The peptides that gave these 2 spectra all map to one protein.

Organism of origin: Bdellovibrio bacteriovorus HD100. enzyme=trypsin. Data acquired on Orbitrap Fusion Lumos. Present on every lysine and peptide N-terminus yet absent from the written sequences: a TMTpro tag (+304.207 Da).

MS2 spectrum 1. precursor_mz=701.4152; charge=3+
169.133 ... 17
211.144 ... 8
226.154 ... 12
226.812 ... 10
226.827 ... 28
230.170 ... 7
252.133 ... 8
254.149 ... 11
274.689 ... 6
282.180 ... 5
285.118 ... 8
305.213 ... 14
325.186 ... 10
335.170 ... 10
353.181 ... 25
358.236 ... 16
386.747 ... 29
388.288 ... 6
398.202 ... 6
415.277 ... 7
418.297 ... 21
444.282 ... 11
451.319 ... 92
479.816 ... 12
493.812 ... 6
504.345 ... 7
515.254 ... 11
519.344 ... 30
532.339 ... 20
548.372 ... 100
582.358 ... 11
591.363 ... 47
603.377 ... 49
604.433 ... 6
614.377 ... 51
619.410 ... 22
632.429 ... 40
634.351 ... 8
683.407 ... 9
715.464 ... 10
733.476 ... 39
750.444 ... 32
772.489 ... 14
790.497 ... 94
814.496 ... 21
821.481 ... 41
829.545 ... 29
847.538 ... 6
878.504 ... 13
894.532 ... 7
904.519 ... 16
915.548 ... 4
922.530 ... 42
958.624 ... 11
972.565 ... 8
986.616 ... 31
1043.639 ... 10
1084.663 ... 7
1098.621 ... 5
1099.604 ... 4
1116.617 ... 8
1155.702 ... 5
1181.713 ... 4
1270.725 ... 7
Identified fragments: y1 at 451.319 | y2 at 614.377 | y4 at 814.496 | y5 at 915.548 | y6 at 972.565 | y8 at 1116.617 | b1 at 418.297 | b2 at 519.344 | b3 at 632.429 | b4 at 733.476 | b5 at 790.497 | b7 at 986.616 | b8 at 1043.639 | y3-H2O at 683.407 | b4-H2O at 715.464 | b5-H2O at 772.489 | b11-H2O at 1270.725 | a3 at 604.433 | a7 at 958.624 | int(GPV) at 254.149 | int(PVGSG) at 398.202 | tag ion at 305.213
Match: LTITGPVGSGTLSYK
Est. probability: 99%

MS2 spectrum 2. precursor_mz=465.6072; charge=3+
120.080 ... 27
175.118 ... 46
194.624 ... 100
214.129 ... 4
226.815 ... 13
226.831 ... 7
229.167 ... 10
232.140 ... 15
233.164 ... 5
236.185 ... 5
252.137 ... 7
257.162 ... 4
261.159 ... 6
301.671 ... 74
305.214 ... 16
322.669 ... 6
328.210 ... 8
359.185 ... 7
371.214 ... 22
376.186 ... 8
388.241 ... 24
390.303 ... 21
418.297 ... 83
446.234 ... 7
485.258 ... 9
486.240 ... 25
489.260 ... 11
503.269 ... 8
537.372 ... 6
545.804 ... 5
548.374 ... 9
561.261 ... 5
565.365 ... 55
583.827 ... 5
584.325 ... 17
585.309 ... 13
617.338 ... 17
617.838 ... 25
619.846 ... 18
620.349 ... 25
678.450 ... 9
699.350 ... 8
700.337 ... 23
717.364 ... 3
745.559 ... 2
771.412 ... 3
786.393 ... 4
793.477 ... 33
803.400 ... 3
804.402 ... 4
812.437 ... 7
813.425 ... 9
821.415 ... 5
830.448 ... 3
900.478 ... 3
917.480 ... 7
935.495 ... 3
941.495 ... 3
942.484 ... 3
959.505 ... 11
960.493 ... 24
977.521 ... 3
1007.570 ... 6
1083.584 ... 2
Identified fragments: y1 at 175.118 | y3 at 388.241 | y3^2 at 194.624 | y4 at 503.269 | y4^2 at 252.137 | y5^2 at 301.671 | y6 at 717.364 | y6^2 at 359.185 | y7 at 830.448 | y8 at 977.521 | y8^2 at 489.260 | b1 at 418.297 | b2 at 565.365 | b3 at 678.450 | b4 at 793.477 | b6 at 1007.570 | y3-NH3 at 371.214 | y4-H2O at 485.258 | y4-NH3 at 486.240 | y5-H2O at 584.325 | y5-NH3 at 585.309 | y6-H2O at 699.350 | y6-NH3 at 700.337 | y7-H2O at 812.437 | y7-NH3 at 813.425 | y8-H2O at 959.505 | y8-NH3 at 960.493 | a1 at 390.303 | a2 at 537.372 | int(GR) at 214.129 | int(FL-CO) at 233.164 | int(FL) at 261.159 | int(FLD) at 376.186 | immonium F at 120.080 | tag ion at 305.214
Match: IFLDVDGRR
Est. probability: 99%

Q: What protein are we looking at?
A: Lipoprotein (Bd3129, Q6MIM5).

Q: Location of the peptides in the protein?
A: IFLDVDGRR (126-134), LTITGPVGSGTLSYK (181-195).

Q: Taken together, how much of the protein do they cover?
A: Sequence coverage is 12% (24 of 198 residues).